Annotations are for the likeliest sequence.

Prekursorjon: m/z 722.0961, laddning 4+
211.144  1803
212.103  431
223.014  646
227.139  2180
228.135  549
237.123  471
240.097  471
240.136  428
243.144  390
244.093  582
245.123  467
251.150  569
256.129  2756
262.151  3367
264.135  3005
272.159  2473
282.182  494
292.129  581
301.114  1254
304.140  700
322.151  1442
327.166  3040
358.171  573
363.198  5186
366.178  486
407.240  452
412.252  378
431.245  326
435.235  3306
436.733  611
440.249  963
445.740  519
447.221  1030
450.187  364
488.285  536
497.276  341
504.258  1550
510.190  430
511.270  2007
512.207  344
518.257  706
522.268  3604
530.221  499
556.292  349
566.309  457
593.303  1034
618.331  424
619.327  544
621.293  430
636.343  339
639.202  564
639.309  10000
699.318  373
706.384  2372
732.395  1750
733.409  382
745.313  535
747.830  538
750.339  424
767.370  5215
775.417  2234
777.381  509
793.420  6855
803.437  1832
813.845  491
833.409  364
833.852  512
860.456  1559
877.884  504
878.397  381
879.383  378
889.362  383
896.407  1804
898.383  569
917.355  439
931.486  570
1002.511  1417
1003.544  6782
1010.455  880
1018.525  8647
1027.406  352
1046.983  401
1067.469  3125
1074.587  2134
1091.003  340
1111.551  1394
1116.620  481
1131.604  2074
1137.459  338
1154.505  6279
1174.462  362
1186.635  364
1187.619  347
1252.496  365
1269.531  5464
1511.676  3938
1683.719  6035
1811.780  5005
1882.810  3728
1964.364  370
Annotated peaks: 639.309 -> y5 | 793.420 -> b8 | 1003.544 -> b10 | 1154.505 -> y10 | 1683.719 -> y16 | 1269.531 -> y11 | 767.370 -> y6 | 363.198 -> y3 | 1811.780 -> y18 | 1511.676 -> y14 | 1882.810 -> y19 | 522.268 -> PSHLS internal | 262.151 -> y2 | 435.235 -> LPSH internal | 1067.469 -> y9 | 272.159 -> b3 | 706.384 -> b7 | 775.417 -> b8-H2O | 1074.587 -> b11 | 1131.604 -> b12 | 896.407 -> y7 | 211.144 -> LP internal | 322.151 -> PSH internal | 301.114 -> GNE internal | 593.303 -> b6 | 1010.455 -> y8 | 304.140 -> PSH-H2O internal | 436.733 -> b9-H2O 2+ | 244.093 -> NE internal | 358.171 -> N[+0.9840]GGK internal | 251.150 -> HL internal | 747.830 -> y14-NH3 2+ | 445.740 -> b9 2+ | 833.852 -> y16-NH3 2+ | 877.884 -> y17 2+ | 282.182 -> ALP internal | 813.845 -> y15 2+ | 245.123 -> y2-NH3 | 566.309 -> b12 2+ | 621.293 -> y5-H2O | 750.339 -> y6-NH3 | 1046.983 -> y21 2+ | 243.144 -> GGK internal | 878.397 -> y7-H2O | 879.383 -> y7-NH3 | 699.318 -> y12 2+ | 1252.496 -> y11-NH3
Peptide call: SALPSHLSPLAGAGN[+0.9840]GGKDSGNEQEFTSR (confidence 0.98)
Modifications: deamidation on N15
Mass error: -1.2 ppm
Share of listed intensity explained: 68%
Cleavages seen: 21 of 28
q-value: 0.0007
Precursor neutral mass: 2884.355 Da
Order taken from the database: S1-L3, P4-H6, E25-F26, S28-R29

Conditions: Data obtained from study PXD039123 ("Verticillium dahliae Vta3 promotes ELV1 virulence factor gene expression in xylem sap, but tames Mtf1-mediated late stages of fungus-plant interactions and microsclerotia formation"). The sample comes from Verticillium dahliae JR2. Recorded for this sample: strain: JR2; material: mycelium; medium: potato dextrose medium; time: 5 days growth; extract: GFP-Trap pull-down eluate. Proteins were digested with trypsin. Mass spectrometer used: Q Exactive HF. Charge deconvolution was applied to those fragments whose charge was readable.